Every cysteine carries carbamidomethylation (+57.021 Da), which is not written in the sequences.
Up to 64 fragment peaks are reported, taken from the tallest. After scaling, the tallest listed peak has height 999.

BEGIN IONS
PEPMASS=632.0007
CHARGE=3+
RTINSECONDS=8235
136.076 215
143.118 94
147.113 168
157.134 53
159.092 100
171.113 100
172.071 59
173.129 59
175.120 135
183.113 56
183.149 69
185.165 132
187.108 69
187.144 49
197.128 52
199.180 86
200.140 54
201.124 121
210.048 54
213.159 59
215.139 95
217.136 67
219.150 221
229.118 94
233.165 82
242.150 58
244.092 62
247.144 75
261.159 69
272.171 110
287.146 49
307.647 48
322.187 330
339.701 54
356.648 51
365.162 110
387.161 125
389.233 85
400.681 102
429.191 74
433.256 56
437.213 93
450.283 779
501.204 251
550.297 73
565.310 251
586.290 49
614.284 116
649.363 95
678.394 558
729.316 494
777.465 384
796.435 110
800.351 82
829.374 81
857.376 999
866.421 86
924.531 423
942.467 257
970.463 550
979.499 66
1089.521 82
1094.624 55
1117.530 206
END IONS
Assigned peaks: 147.11: y1 | 450.28: y3 | 565.31: y4 | 678.39: y5 | 339.70: y5^2 | 777.47: y6 | 389.23: y6^2 | 924.53: y7 | 1094.62: y9 | 387.16: b3 | 501.20: b4 | 614.28: b5 | 307.65: b5^2 | 729.32: b6 | 365.16: b6^2 | 800.35: b7 | 400.68: b7^2 | 857.38: b8 | 429.19: b8^2 | 970.46: b9 | 1117.53: b10 | 433.26: y3-NH3 | 217.14: y3-NH3^2 | 356.65: b6-NH3^2 | 586.29: a5 | 942.47: a9 | 143.12: internal-GL-CO | 171.11: internal-GL | 185.17: internal-VL-CO | 201.12: internal-ID-CO | 213.16: internal-VL | 219.15: internal-FV-CO | 229.12: internal-ID | 233.17: internal-LF-CO | 242.15: internal-AGL | 244.09: internal-DAG | 247.14: internal-FV | 261.16: internal-LF
Call: RDDNIDAGLFVLDFRK
ID confidence: almost certain, 99%
Also possible: none found
Chemical formula: C84H132N24O26; Share of listed intensity explained: 76%; Bonds covered: 12 of 15; Protein's organism: Caenorhabditis elegans; Neutral mass: 1892.980 Da; Order not shown by the fragments: R1-D3, F14-R15

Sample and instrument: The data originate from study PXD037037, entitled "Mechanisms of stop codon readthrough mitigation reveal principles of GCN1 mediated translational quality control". Species listed for the study: Caenorhabditis elegans and Homo sapiens. Peptides were generated by digestion with trypsin. Recorded with HCD fragmentation (instrument: Q Exactive HF).